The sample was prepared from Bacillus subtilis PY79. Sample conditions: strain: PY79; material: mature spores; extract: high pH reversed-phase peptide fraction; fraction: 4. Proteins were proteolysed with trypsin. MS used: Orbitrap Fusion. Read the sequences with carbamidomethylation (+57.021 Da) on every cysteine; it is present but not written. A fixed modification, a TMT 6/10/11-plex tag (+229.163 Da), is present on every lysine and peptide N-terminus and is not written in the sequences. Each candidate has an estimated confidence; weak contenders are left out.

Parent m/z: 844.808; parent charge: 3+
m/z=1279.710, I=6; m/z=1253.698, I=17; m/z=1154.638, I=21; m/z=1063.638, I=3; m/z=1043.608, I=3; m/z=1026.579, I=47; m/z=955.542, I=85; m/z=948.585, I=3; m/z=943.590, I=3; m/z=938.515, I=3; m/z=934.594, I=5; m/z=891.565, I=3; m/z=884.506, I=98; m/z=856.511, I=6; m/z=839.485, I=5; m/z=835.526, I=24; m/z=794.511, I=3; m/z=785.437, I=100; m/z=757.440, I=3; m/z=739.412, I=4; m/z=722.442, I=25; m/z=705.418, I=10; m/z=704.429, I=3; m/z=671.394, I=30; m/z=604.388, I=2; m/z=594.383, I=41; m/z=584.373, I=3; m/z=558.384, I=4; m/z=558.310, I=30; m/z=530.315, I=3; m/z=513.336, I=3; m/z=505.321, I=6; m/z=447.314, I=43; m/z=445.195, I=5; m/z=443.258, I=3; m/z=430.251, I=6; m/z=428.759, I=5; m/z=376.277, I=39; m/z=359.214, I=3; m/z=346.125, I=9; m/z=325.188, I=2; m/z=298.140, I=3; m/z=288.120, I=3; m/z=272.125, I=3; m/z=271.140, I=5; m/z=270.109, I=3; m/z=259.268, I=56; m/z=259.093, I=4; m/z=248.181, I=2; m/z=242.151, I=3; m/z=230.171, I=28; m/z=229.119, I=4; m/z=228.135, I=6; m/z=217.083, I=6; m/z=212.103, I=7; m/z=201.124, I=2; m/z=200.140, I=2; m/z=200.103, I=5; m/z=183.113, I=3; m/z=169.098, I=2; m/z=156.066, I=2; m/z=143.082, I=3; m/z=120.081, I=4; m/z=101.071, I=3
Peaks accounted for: imm(Q) 101.07 | imm(F) 120.08 | AA internal 143.08 | AQ internal 200.10 | LN-CO internal 200.14 | EV-CO internal 201.12 | SE internal 217.08 | LN internal 228.14 | EV internal 229.12 | tag ion 230.17 | QL internal 242.15 | EE internal 259.09 | AAQ internal 271.14 | SEE internal 346.13 | b1 359.21 | y1 376.28 | b2 430.25 | VSEE internal 445.20 | y2 447.31 | a3 530.32 | b3 558.31 | y3 594.38 | b4 671.39 | y4-H2O 704.43 | y4-NH3 705.42 | y4 722.44 | a5 757.44 | b5 785.44 | y5 835.53 | a6 856.51 | b6 884.51 | y6 934.59 | b7-NH3 938.52 | b7 955.54 | b8 1026.58 | y7 1063.64 | b9 1154.64 | b10 1253.70 | y9 1279.71
Proposed peptide: EAQLNVAAQVSEEVLQFAK
Estimated confidence: 99%
Modifications: only the fixed ones | Molecular formula: C107[13C]8H188N26[15N]2O35 | Calculated monoisotopic mass: 2531.4001 Da | Backbone bonds with an ion: 17 of 18 | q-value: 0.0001 | Source protein: D-3-phosphoglycerate dehydrogenase (serA, P35136) | Position in protein: 283-301 | Precursor neutral mass: 2531.402 Da | Stretches of unproven order: S11-E12